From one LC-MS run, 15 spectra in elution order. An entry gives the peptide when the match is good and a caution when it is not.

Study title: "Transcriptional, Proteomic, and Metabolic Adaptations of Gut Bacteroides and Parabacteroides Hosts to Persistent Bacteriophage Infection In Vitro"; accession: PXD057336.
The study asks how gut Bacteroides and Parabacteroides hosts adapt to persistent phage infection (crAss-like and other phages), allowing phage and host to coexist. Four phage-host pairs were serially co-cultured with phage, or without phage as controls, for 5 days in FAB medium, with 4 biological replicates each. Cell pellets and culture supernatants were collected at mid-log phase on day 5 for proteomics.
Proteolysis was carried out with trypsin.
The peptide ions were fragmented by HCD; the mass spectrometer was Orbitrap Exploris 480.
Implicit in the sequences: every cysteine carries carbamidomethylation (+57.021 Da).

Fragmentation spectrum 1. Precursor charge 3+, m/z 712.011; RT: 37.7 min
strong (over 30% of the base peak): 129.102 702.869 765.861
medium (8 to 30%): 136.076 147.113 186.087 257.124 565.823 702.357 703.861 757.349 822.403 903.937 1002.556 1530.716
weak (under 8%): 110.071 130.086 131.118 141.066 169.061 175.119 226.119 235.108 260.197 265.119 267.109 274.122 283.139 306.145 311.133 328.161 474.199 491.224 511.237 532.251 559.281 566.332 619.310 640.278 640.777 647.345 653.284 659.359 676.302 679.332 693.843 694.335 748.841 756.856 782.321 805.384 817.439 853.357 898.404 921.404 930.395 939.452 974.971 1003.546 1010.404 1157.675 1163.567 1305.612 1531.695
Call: ANAAYIPQNDNTNKTDQQK (confidence 90%)
Share of listed intensity explained: 57%
Assignments: 765.861 [y13++]; 129.102 [y1-H2O]; 186.087 [b2]; 257.124 [b3]; 822.403 [y14++]; 757.349 [y13-NH3++]; 147.113 [y1]; 903.937 [y15++]; 136.076 [Imm-Y]; 1530.716 [y13]; 311.133 [b4-NH3]; 306.145 [internal-AAY]; 939.452 [y16++]; 328.161 [b4]; 474.199 [b5-NH3]; 756.856 [y13-H2O++]; 1305.612 [y11]; 226.119 [internal-PQ]; 169.061 [b2-NH3]; 130.086 [y1-NH3]; 974.971 [y17++]; 619.310 [y5]; 491.224 [b5]; 235.108 [internal-AY]

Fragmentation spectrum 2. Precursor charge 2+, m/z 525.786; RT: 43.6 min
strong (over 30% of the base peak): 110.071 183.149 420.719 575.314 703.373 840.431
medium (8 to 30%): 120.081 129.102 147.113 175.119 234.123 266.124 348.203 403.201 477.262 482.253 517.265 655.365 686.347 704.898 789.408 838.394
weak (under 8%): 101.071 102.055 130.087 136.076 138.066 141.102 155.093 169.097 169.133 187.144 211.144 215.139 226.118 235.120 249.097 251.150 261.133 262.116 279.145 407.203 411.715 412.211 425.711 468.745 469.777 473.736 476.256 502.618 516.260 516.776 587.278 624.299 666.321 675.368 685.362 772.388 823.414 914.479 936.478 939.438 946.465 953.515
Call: PIHQGTLER (confidence 99%)
Share of listed intensity explained: 62%
Assignments: 420.719 [y7++]; 703.373 [y6]; 110.071 [Imm-H]; 840.431 [y7]; 575.314 [y5]; 183.149 [a2]; 175.119 [y1]; 477.262 [y8++]; 348.203 [b3]; 686.347 [y6-NH3]; 266.124 [internal-HQ]; 211.144 [b2]; 251.150 [internal-IH]; 953.515 [y8]; 468.745 [y8-NH3++]; 187.144 [internal-TL-CO]; 685.362 [y6-H2O]; 215.139 [internal-TL]; 101.071 [Imm-Q]; 411.715 [y7-H2O++]; 102.055 [Imm-E]; 476.256 [b4]; 516.260 [b5-NH3]

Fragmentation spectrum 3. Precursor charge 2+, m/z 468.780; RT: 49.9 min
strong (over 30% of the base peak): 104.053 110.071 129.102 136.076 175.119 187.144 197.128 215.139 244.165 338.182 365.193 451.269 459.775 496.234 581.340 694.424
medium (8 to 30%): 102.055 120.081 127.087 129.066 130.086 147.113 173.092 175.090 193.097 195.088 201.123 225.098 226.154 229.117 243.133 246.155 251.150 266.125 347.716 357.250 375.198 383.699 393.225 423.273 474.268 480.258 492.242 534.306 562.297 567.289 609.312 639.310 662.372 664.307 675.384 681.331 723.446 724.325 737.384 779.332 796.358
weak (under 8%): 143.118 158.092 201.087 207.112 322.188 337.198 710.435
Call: EILSHIPK (confidence 98%)
Share of listed intensity explained: 42%
Assignments: 215.139 [a2]; 244.165 [y2]; 338.182 [internal-LSH]; 459.775 [prec-H2O++]; 694.424 [y6]; 110.071 [Imm-H]; 129.102 [y1-H2O]; 581.340 [y5]; 451.269 [internal-ILSH]; 147.113 [y1]; 562.297 [b5-H2O]; 102.055 [a1]; 243.133 [b2]; 347.716 [y6++]; 675.384 [b6-H2O]; 226.154 [y2-H2O]; 130.086 [y1-NH3]; 357.250 [y3]

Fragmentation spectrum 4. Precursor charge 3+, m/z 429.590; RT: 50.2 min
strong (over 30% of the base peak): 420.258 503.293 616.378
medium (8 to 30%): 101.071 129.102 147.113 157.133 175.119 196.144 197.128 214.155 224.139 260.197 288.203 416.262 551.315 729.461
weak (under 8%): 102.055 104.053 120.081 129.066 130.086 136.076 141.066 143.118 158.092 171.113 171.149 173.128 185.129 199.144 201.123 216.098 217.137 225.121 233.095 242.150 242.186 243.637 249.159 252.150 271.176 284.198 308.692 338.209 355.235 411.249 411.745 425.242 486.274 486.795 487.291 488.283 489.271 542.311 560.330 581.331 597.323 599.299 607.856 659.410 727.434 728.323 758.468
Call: AIEDKLKEIAR at M+1 (confidence 95%)
Share of listed intensity explained: 24%
Assignments: 616.378 [y5]; 175.119 [y1]; 157.133 [a2]; 729.461 [y6]; 551.315 [y9++]; 308.692 [y5++]; 542.311 [y9-H2O++]; 488.283 [y4]; 607.856 [y10++]; 185.129 [b2]; 158.092 [y1-NH3]; 486.795 [y8++]; 102.055 [Imm-E]

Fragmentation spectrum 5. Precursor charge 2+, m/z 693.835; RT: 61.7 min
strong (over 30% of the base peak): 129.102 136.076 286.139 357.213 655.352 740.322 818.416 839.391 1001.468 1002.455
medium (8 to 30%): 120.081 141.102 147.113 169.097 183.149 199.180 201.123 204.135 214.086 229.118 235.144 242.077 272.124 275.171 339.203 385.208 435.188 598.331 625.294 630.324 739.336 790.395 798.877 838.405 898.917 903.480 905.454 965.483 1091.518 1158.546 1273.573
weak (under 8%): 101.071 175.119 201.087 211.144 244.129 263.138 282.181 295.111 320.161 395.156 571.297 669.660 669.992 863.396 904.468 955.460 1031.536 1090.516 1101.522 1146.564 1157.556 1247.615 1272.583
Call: IDGVYVN[Deamidated]SEYAR (confidence 98%)
Share of listed intensity explained: 46%
Assignments: 1002.455 [y8]; 740.322 [y6]; 286.139 [b3]; 839.391 [y7]; 136.076 [Imm-Y]; 357.213 [a4]; 625.294 [y5]; 229.118 [b2]; 1158.546 [y10]; 272.124 [internal-DGV]; 1273.573 [y11]; 435.188 [internal-DGVY]; 385.208 [b4]; 201.123 [a2]; 175.119 [y1]; 320.161 [internal-GVY]; 1101.522 [y9]

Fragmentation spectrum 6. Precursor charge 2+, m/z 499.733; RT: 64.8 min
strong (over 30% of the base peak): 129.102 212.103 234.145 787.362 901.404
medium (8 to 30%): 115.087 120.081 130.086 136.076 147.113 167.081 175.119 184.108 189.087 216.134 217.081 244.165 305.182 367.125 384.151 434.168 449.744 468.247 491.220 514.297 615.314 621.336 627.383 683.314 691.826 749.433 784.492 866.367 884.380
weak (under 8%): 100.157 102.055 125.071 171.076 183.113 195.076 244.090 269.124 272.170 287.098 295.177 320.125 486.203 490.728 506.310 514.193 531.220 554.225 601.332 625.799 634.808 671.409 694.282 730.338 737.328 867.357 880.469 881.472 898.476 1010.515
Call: PNGDFYASK (confidence 99%)
Share of listed intensity explained: 66%
Assignments: 901.404 [y8]; 787.362 [y7]; 129.102 [y1-H2O]; 234.145 [y2]; 212.103 [b2]; 147.113 [y1]; 305.182 [y3]; 884.380 [y8-NH3]; 615.314 [y5]; 491.220 [prec-NH3++]; 120.081 [Imm-F]; 468.247 [y4]; 184.108 [a2]; 130.086 [y1-NH3]; 136.076 [Imm-Y]; 384.151 [b4]; 367.125 [b4-NH3]; 216.134 [y2-H2O]; 434.168 [internal-NGDF]; 730.338 [y6]; 269.124 [b3]; 694.282 [b6]; 531.220 [b5]; 287.098 [internal-NGD]; 490.728 [prec-H2O++]; 320.125 [internal-GDF]; 514.193 [b5-NH3]; 195.076 [b2-NH3]

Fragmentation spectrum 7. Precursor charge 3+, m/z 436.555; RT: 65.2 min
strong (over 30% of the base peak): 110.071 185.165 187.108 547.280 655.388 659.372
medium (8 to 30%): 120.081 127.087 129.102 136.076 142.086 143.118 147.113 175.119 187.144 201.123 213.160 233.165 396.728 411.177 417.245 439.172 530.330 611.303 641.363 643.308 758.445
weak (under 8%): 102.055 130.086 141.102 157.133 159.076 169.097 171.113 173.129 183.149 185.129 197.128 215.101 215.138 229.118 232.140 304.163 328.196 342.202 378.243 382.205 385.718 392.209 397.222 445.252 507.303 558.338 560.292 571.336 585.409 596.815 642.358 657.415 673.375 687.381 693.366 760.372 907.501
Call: DVD[Dehydrated]GFHPINVGR (confidence 85%)
Share of listed intensity explained: 43%
Assignments: 187.108 [a2]; 655.388 [y6]; 110.071 [Imm-H]; 547.280 [y10++]; 120.081 [Imm-F]; 175.119 [y1]; 439.172 [internal-D[Dehydrated]GFH]; 396.728 [y7++]; 328.196 [y6++]; 445.252 [y4]; 215.101 [b2]; 558.338 [y5]; 596.815 [y11++]; 232.140 [y2]

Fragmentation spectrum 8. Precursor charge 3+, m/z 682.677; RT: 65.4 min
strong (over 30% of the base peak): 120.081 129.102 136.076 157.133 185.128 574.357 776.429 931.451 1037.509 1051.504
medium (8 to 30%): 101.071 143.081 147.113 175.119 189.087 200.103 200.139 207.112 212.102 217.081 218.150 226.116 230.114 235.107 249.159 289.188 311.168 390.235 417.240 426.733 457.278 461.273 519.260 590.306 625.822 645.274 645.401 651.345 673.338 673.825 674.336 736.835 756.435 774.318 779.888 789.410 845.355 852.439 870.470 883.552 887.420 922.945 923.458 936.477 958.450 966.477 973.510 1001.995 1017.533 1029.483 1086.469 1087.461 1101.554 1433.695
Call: ALADNKTDEAFNQ[Ammonia-loss]ALATAAK (confidence 40%) or ALADNKTDEAFN[Ammonia-loss]QALATAAK (confidence 35%)
Assignments (best match): 157.133 [a2]; 129.102 [y1-H2O]; 120.081 [Imm-F]; 185.128 [b2]; 574.357 [y6]; 931.451 [y18++]; 461.273 [y5]; 870.470 [y9]; 147.113 [y1]; 1029.483 [b10]; 1017.533 [y10]; 958.450 [b9]; 390.235 [y4]; 218.150 [y2]; 426.733 [y9-H2O++]; 887.420 [y17-NH3++]; 200.139 [y2-H2O]; 736.835 [b14++]; 922.945 [y18-NH3++]; 289.188 [y3]; 1433.695 [y14]

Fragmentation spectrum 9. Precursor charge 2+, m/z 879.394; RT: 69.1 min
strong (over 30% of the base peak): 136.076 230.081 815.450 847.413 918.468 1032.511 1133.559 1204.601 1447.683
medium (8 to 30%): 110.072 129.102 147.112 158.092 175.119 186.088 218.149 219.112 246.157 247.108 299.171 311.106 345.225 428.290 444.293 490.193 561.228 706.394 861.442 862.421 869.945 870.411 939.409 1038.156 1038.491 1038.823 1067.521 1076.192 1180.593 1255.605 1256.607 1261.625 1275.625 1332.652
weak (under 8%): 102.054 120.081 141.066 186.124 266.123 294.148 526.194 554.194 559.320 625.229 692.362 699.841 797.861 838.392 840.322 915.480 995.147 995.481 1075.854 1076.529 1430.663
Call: YM[Oxidation]N[Deamidated]GAATNPDFDVVAR (confidence 99%)
Share of listed intensity explained: 53%
Assignments: 918.468 [y8]; 1447.683 [y14]; 1133.559 [y10]; 1032.511 [y9]; 1204.601 [y11]; 136.076 [Imm-Y]; 311.106 [b2]; 158.092 [y1-NH3]; 175.119 [y1]; 706.394 [y6]; 1332.652 [y13]; 1275.625 [y12]; 444.293 [y4]; 490.193 [b5-CH4SO]; 246.157 [y2]; 561.228 [b6-CH4SO]; 247.108 [b2-CH4SO]; 345.225 [y3]; 120.081 [Imm-F]; 797.861 [y15++]; 840.322 [b8]; 559.320 [y5]; 554.194 [b5]; 625.229 [b6]; 1430.663 [y14-NH3]; 526.194 [a5]

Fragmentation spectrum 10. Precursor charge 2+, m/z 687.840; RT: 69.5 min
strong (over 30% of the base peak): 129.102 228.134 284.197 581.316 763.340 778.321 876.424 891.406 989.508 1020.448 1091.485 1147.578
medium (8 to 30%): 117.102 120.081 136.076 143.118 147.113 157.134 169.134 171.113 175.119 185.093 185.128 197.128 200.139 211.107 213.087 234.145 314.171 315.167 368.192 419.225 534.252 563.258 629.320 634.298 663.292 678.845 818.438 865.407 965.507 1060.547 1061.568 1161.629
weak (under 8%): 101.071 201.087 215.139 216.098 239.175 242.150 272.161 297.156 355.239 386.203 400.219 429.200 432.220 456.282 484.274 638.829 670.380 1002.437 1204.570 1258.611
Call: GLLAELDEN[Deamidated]GNTK (confidence 99%)
Share of listed intensity explained: 33%
Assignments: 1091.485 [y10]; 129.102 [y1-H2O]; 891.406 [y8]; 1020.448 [y9]; 284.197 [b3]; 778.321 [y7]; 171.113 [b2]; 143.118 [a2]; 534.252 [y5]; 419.225 [y4]; 663.292 [y6]; 147.113 [y1]; 314.171 [internal-LAE]; 1204.570 [y11]; 1002.437 [y9-H2O]; 484.274 [b5]; 456.282 [a5]; 429.200 [internal-AELD]

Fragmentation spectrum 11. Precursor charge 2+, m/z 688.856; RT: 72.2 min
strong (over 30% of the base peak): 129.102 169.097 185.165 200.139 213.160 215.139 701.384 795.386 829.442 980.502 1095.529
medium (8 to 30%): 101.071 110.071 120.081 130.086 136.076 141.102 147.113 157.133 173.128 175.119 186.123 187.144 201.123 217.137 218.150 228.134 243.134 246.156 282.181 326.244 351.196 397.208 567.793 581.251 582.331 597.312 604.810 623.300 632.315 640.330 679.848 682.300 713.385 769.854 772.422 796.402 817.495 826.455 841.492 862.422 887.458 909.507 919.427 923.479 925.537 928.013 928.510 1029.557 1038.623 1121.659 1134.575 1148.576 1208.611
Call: LEDSDPNKFIAK (confidence 75%)
Assignments: 129.102 [y1-H2O]; 200.139 [y2-H2O]; 215.139 [a2]; 817.495 [y7]; 147.113 [y1]; 1134.575 [y10]; 679.848 [prec-H2O++]; 243.134 [b2]; 218.150 [y2]; 120.081 [Imm-F]; 201.123 [y2-NH3]; 567.793 [y10++]; 632.315 [y11++]; 130.086 [y1-NH3]

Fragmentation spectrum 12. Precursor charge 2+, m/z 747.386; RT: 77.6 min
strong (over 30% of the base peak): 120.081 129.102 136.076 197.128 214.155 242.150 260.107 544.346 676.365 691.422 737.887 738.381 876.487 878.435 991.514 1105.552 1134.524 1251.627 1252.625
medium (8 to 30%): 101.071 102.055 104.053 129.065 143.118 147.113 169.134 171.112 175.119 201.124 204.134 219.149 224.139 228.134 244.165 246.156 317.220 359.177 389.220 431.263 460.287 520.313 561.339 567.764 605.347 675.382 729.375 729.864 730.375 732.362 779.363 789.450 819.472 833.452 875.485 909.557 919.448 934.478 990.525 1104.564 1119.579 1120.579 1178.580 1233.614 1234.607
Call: QLFNDSLN[Deamidated]TTLAR (confidence 98%)
Share of listed intensity explained: 40%
Assignments: 738.381 [prec-H2O++]; 120.081 [Imm-F]; 1252.625 [y11]; 214.155 [a2]; 991.514 [y9]; 676.365 [y6]; 1105.552 [y10]; 242.150 [b2]; 876.487 [y8]; 561.339 [y5]; 175.119 [y1]; 789.450 [y7]; 1234.607 [y11-H2O]; 389.220 [b3]; 101.071 [a1]; 224.139 [b2-H2O]; 460.287 [y4]; 246.156 [y2]

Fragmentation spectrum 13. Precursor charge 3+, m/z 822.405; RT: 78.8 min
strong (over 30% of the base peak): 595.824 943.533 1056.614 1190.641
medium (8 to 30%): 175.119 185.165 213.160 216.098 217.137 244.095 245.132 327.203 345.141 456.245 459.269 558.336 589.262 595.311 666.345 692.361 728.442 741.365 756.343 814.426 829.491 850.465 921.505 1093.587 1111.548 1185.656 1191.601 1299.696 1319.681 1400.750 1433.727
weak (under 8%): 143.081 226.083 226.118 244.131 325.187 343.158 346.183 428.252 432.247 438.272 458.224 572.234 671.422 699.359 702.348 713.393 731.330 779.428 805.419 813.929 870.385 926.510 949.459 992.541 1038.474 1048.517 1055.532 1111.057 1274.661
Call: AATPGAVILQQFDN[Deamidated]PANPAM[Oxidation]HER (confidence 40%) or AATPGAVILQQFDNPANPAM[Oxidation]HER at M+1 (confidence 20%) or AATPGAVILQ[Deamidated]QFDNPANPAM[Oxidation]HER (confidence 10%) or AATPGAVILQQ[Deamidated]FDNPANPAM[Oxidation]HER (confidence 10%)
Assignments (best match): 756.343 [y6]; 1111.548 [y20++]; 175.119 [y1]; 143.081 [b2]; 870.385 [y7]; 244.131 [b3]; 949.459 [y16++]; 226.118 [b3-H2O]; 1038.474 [y9]

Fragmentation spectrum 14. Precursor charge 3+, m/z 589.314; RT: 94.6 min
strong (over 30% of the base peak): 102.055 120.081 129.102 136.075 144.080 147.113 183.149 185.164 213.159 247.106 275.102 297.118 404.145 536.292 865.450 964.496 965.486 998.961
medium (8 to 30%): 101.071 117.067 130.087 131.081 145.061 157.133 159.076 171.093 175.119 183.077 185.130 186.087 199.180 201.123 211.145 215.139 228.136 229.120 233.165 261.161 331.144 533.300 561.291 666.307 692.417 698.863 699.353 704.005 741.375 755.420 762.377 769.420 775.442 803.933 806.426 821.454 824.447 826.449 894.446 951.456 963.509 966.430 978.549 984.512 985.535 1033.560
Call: GTPLNNALYEFIEKR at M+1 (confidence 80%)
Assignments: 120.081 [Imm-F]; 102.055 [Imm-E]; 536.292 [y13+++]; 136.075 [Imm-Y]; 803.933 [y13++]; 131.081 [a2]; 984.512 [y7]; 159.076 [b2]; 175.119 [y1]; 698.863 [y11++]; 692.417 [y5]; 821.454 [y6]; 228.136 [a3]; 755.420 [y12++]

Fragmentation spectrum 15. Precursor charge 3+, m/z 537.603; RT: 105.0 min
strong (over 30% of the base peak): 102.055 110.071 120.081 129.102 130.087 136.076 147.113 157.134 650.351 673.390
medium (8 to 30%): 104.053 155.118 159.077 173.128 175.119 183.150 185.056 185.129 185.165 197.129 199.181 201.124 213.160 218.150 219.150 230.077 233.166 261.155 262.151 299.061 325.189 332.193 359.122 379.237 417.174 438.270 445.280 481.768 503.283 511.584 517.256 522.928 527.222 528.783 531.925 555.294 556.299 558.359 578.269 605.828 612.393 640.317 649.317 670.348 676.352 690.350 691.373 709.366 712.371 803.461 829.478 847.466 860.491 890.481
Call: DNEVFTPIDLINAK + a sodium ion in place of a proton (+21.982 Da) (site open) (confidence 90%)
Assignments: 129.102 [y1-H2O]; 120.081 [Imm-F]; 147.113 [y1]; 130.087 [y1-NH3]; 102.055 [Imm-E]; 558.359 [y5]; 445.280 [y4]; 332.193 [y3]; 201.124 [y2-NH3]; 230.077 [b2]; 218.150 [y2]; 531.925 [prec-NH3+++]; 359.122 [b3]; 691.373 [y12++]